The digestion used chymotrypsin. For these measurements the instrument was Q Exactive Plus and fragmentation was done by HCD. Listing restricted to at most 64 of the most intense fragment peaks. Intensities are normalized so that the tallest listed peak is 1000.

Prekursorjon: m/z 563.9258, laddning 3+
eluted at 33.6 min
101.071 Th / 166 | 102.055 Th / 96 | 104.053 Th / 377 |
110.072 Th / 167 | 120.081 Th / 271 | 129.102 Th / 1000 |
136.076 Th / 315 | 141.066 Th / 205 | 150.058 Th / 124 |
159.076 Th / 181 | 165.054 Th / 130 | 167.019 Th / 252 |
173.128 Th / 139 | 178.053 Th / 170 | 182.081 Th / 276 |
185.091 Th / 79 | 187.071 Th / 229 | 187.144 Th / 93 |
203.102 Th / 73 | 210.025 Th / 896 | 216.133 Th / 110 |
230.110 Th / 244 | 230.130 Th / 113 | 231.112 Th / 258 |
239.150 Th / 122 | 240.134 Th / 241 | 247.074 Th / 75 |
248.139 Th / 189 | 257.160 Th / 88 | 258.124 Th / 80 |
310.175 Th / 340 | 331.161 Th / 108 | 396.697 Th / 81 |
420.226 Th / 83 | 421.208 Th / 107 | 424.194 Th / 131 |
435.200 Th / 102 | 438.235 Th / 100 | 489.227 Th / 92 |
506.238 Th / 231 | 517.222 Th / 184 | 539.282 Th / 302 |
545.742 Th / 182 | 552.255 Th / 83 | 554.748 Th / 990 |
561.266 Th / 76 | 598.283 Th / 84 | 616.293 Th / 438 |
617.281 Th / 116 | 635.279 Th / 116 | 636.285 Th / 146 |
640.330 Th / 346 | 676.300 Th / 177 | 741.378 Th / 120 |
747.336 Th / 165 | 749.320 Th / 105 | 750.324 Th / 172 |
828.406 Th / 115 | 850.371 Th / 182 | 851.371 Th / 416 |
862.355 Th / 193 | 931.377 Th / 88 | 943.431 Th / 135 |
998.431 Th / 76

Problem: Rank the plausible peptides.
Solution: ADSKDVMDSTTTQKY (very high, 99%)

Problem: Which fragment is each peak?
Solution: {"182.081": "y1", "310.175": "y2", "438.235": "y3", "539.282": "y4", "640.330": "y5", "741.378": "y6", "828.406": "y7", "943.431": "y8", "187.071": "b2", "517.222": "b5", "616.293": "b6", "747.336": "b7", "862.355": "b8", "420.226": "y3-H2O", "421.208": "y3-NH3", "636.285": "y11-NH3++", "598.283": "b6-H2O", "931.377": "b9-H2O", "159.076": "a2", "489.227": "a5", "331.161": "int DSK", "101.071": "imm. Q", "104.053": "imm. M", "136.076": "imm. Y"}

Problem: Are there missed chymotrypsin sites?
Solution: It has none.